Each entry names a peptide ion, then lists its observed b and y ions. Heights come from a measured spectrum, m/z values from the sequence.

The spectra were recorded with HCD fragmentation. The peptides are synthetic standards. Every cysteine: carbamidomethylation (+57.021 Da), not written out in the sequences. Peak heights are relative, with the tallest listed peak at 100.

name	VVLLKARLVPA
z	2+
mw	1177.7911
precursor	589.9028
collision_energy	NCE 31
1079.73 (2) = y10
992.70 (71) = b9
980.66 (52) = y9
893.63 (17) = b8
867.58 (42) = y8
780.55 (3) = b7
754.49 (44) = y7
626.40 (24) = y6
624.44 (1) = b6
555.36 (4) = y5
545.38 (3) = b10(2+)
540.37 (11) = y10(2+)
496.85 (16) = b9(2+)
490.83 (19) = y9(2+)
447.32 (13) = b8(2+)
434.29 (4) = y8(2+)
425.31 (3) = b4
390.78 (8) = b7(2+)
377.75 (4) = y7(2+)
312.23 (27) = b3
286.18 (3) = y3
199.14 (47) = b2
187.11 (100) = y2

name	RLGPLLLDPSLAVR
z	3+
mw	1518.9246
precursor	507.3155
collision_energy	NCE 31
878.55 (28) = b8
870.50 (8) = y8
763.52 (11) = b7
757.42 (25) = y7
650.43 (75) = b6
642.39 (100) = y6
545.34 (23) = y5
537.35 (50) = b5
458.31 (11) = y4
382.26 (2) = b7(2+)
379.21 (3) = y7(2+)
345.22 (9) = y3
327.21 (7) = b3
325.72 (3) = b6(2+)
321.70 (41) = y6(2+)
274.19 (2) = y2
270.19 (1) = b2
212.64 (1) = b4(2+)
175.12 (4) = y1

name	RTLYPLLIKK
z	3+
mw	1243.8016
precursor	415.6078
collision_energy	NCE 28
857.52 (2) = b7
744.44 (12) = b6
711.51 (25) = y6
614.46 (19) = y5
534.30 (100) = b4
501.38 (37) = y4
388.29 (13) = y3
371.24 (57) = b3
356.26 (24) = y6(2+)
316.18 (7) = b5(2+)
275.21 (15) = y2
267.66 (3) = b4(2+)
258.16 (2) = b2
251.19 (3) = y4(2+)
147.11 (5) = y1

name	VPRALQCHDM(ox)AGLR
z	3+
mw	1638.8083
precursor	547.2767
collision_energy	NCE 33
975.41 (8) = y8
825.44 (46) = b7
815.38 (17) = y7
770.88 (21) = y13(2+)
733.36 (4) = b13(2+)
722.35 (8) = y12(2+)
678.32 (46) = y6
676.81 (21) = b12(2+)
665.41 (54) = b6
648.30 (4) = b11(2+)
644.30 (8) = y11(2+)
612.78 (21) = b10(2+)
563.30 (29) = y5
539.27 (100) = b9(2+)
537.35 (25) = b5
488.21 (12) = y8(2+)
481.75 (25) = b8(2+)
424.27 (4) = b4
416.26 (33) = y4
408.20 (21) = y7(2+)
353.23 (4) = b3
345.22 (12) = y3
333.21 (8) = b6(2+)
175.12 (33) = y1

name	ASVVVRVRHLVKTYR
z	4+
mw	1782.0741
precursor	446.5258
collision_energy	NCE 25
672.93 (3) = b12(2+)
608.89 (8) = b11(2+)
571.35 (100) = y14(3+)
567.32 (7) = y4
559.35 (7) = b10(2+)
542.34 (69) = y13(3+)
536.99 (4) = b14(3+)
509.32 (19) = y12(3+)
502.81 (3) = b9(2+)
482.64 (2) = b13(3+)
476.30 (2) = y11(3+)
448.96 (2) = b12(3+)
439.23 (8) = y3
338.18 (2) = y2
284.17 (4) = y4(2+)
220.12 (2) = y3(2+)
175.12 (2) = y1
159.08 (6) = b2

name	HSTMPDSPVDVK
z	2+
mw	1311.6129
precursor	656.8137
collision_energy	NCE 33
1175.56 (42) = y11
1166.51 (8) = b11
1088.53 (38) = y10
1067.45 (45) = b10
987.48 (19) = y9
952.42 (6) = b9
856.44 (78) = y8
759.39 (6) = y7
756.30 (24) = b7
669.27 (15) = b6
644.36 (40) = y6
557.33 (30) = y5
554.24 (2) = b5
534.23 (2) = b10(2+)
494.24 (2) = y9(2+)
460.28 (2) = y4
457.19 (32) = b4
428.72 (4) = y8(2+)
427.18 (6) = b8(2+)
378.65 (2) = b7(2+)
361.21 (23) = y3
326.15 (18) = b3
246.18 (73) = y2
225.10 (100) = b2
147.11 (51) = y1

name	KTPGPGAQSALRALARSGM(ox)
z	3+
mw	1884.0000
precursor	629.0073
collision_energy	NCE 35
878.96 (8) = y18(2+)
828.44 (100) = y17(2+)
779.91 (61) = y16(2+)
751.40 (37) = y15(2+)
721.37 (2) = y7
702.87 (27) = y14(2+)
674.36 (8) = y13(2+)
638.84 (10) = y12(2+)
574.81 (8) = y11(2+)
531.30 (18) = y10(2+)
230.15 (24) = b2
223.07 (4) = y2
166.05 (16) = y1

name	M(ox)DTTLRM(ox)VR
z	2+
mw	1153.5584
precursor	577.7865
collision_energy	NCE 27
980.45 (5) = b8
881.39 (1) = b7
734.35 (2) = b6
504.27 (2) = y8(2+)
490.73 (1) = b8(2+)
446.76 (100) = y7(2+)
441.20 (2) = b7(2+)
421.22 (3) = y3
396.23 (2) = y6(2+)
274.19 (2) = y2
263.07 (7) = b2
175.12 (17) = y1

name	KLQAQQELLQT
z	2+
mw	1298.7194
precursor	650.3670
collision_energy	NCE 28
1180.67 (3) = b10
1052.61 (84) = b9
939.53 (100) = b8
826.44 (61) = b7
731.39 (1) = y6
697.40 (11) = b6
590.84 (3) = b10(2+)
569.34 (12) = b5
526.81 (9) = b9(2+)
474.29 (2) = y4
470.27 (26) = b8(2+)
441.28 (8) = b4
413.72 (39) = b7(2+)
370.24 (17) = b3
361.21 (10) = y3
349.20 (5) = b6(2+)
248.12 (54) = y2
242.19 (4) = b2
120.07 (8) = y1

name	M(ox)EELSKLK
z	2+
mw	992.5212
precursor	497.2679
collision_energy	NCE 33
846.49 (38) = y7
734.34 (4) = b6
717.45 (100) = y6
606.24 (5) = b5
588.41 (63) = y5
519.21 (11) = b4
475.32 (56) = y4
406.13 (49) = b3
388.29 (16) = y3
277.09 (47) = b2
260.20 (43) = y2
147.11 (63) = y1

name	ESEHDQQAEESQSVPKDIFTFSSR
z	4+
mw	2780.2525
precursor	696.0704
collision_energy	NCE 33
1584.64 (1) = b14
1383.73 (6) = y12
1296.69 (4) = y11
1270.48 (2) = b11
1197.63 (100) = y10
1183.45 (4) = b10
1100.57 (9) = y9
1054.41 (11) = b9
972.48 (33) = y8
964.47 (7) = y17(2+)
962.91 (6) = b17(2+)
928.95 (11) = y16(2+)
925.36 (16) = b8
864.43 (13) = y15(2+)
857.45 (22) = y7
854.33 (19) = b7
799.91 (18) = y14(2+)
756.40 (4) = y13(2+)
744.37 (40) = y6
743.29 (9) = b13(2+)
726.27 (25) = b6
692.37 (9) = y12(2+)
648.85 (6) = y11(2+)
642.28 (1) = b17(3+)
599.32 (60) = y10(2+)
598.21 (14) = b5
597.30 (54) = y5
592.23 (2) = b10(2+)
550.79 (8) = y9(2+)
527.71 (4) = b9(2+)
496.25 (45) = y4
483.18 (5) = b4
463.19 (7) = b8(2+)
427.67 (11) = b7(2+)
363.64 (4) = b6(2+)
349.18 (32) = y3
346.12 (8) = b3
299.15 (1) = y5(2+)
262.15 (5) = y2
248.63 (2) = y4(2+)
217.08 (4) = b2
175.12 (11) = y1

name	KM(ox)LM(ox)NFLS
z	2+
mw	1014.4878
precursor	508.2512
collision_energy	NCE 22
910.45 (19) = b7
797.37 (100) = b6
650.30 (28) = b5
536.26 (4) = b4
480.25 (1) = y4
455.73 (30) = b7(2+)
399.19 (100) = b6(2+)
389.22 (3) = b3
366.20 (1) = y3
325.65 (7) = b5(2+)
276.14 (1) = b2
219.13 (16) = y2
106.05 (11) = y1

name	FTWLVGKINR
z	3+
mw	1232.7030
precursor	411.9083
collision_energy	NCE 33
799.51 (51) = y7
686.43 (94) = y6
587.36 (100) = y5
543.82 (5) = y9(2+)
530.34 (10) = y4
493.30 (10) = y8(2+)
402.25 (24) = y3
400.26 (17) = y7(2+)
343.72 (16) = y6(2+)
294.18 (11) = y5(2+)
289.16 (8) = y2
265.67 (3) = y4(2+)
249.12 (7) = b2
175.12 (10) = y1

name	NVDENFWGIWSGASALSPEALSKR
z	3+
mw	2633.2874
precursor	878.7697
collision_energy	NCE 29
1559.82 (39) = y15
1373.74 (34) = y14
1286.71 (29) = y13
1229.68 (13) = y12
1158.65 (42) = y11
1089.06 (24) = y20(2+)
1075.48 (8) = b9
1071.62 (26) = y10
1032.04 (37) = y19(2+)
1000.58 (55) = y9
958.50 (66) = y18(2+)
887.49 (92) = y8
865.47 (74) = y17(2+)
836.95 (8) = y16(2+)
800.46 (100) = y7
780.41 (50) = y15(2+)
719.30 (29) = b6
703.41 (8) = y6
687.37 (13) = y14(2+)
643.86 (8) = y13(2+)
574.37 (13) = y5
572.23 (11) = b5
503.33 (8) = y4
458.19 (18) = b4
444.25 (29) = y8(2+)
400.73 (21) = y7(2+)
390.25 (21) = y3
329.15 (24) = b3
214.12 (87) = b2
175.12 (26) = y1